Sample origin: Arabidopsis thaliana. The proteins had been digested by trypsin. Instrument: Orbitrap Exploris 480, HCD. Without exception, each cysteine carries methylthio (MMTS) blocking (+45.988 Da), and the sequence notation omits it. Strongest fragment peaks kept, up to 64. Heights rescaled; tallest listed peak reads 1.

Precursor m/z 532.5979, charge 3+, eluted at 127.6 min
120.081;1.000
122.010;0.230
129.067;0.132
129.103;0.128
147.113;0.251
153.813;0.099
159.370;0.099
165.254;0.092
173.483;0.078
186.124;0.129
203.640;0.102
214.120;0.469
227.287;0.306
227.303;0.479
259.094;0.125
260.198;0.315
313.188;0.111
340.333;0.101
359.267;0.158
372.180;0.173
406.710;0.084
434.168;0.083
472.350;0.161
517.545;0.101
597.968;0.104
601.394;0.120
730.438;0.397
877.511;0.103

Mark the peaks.
immonium F at 120.08 | y1-H2O at 129.10 | y1 at 147.11 | a2 at 186.12 | b2 at 214.12 | EE internal at 259.09 | y2 at 260.20 | b3 at 313.19 | y3 at 359.27 | EEL internal at 372.18 | y4 at 472.35 | y5 at 601.39 | y6 at 730.44 | y7 at 877.51

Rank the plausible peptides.
VNVEQCFEELVLK
Certainty: very high
Close rivals: none found

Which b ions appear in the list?
b2 and b3.

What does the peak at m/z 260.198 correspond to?
You are looking at y2 at m/z 260.198, which corresponds to the last 2 residues (LK), charge 1+.